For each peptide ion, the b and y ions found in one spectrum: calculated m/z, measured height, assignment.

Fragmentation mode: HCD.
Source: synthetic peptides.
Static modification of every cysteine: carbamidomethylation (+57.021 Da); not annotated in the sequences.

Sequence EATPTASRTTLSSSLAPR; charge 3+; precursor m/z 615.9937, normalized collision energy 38
175.1190 28 y1
201.0870 31 b2
272.1661 21 y5²⁺
272.1717 21 y2
302.1347 3 b3
343.2088 18 y3
456.2929 12 y4
543.3250 20 y5
630.3569 24 y6
638.3544 17 y12²⁺
673.8730 46 y13²⁺
717.3890 42 y7
724.3968 79 y14²⁺
772.9232 100 y15²⁺
823.4470 12 y16²⁺
830.4730 10 y8
858.9656 2 y17²⁺
931.5208 9 y9
1032.5684 11 y10

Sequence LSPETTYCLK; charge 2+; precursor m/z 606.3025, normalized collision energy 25
147.1128 1 y1
201.1234 5 b2
260.1969 1 y2
298.1761 1 b3
342.6729 1 y5²⁺
393.1967 1 y6²⁺
420.2275 1 y3
427.2187 1 b4
457.7180 1 y7²⁺
506.2444 100 y8²⁺
528.2664 1 b5
549.7604 5 y9²⁺
583.2908 1 y4
629.3141 1 b6
684.3385 2 y5
785.3862 6 y6
914.4288 2 y7
952.4081 1 b8
1011.4816 7 y8
1065.4921 1 b9
1098.5135 1 y9

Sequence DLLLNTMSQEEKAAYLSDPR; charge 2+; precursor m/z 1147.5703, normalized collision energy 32
175.1190 6 y1
229.1183 10 b2
272.1717 100 y2
342.2024 14 b3
455.2864 2 b4
474.2307 1 y4
587.3148 3 y5
670.3770 3 b6
750.3781 3 y6
801.4175 1 b7
821.4152 3 y7
863.4092 1 y15²⁺
888.4495 1 b8
892.4523 5 y8
920.4307 1 y16²⁺
976.9727 3 y17²⁺
1020.5472 1 y9
1033.5148 1 y18²⁺
1149.5898 1 y10
1278.6324 1 y11
1473.7253 1 b13
1493.7230 3 y13

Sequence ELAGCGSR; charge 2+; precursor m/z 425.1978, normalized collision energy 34
175.1190 50 y1
240.1052 6 y4²⁺
243.1339 8 b2
319.1725 29 y3
479.2031 25 y4
536.2245 86 y5
607.2617 100 y6

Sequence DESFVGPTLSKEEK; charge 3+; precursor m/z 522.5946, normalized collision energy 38
147.1128 23 y1
245.0768 100 b2
276.1554 23 y2
332.1089 21 b3
405.1980 12 y3
417.7320 3 y7²⁺
466.2584 62 y8²⁺
494.7691 82 y9²⁺
533.2930 24 y4
544.3033 13 y10²⁺
620.3250 71 y5
733.4091 51 y6
834.4567 55 y7
931.5095 40 y8
988.5309 79 y9
1087.5994 19 y10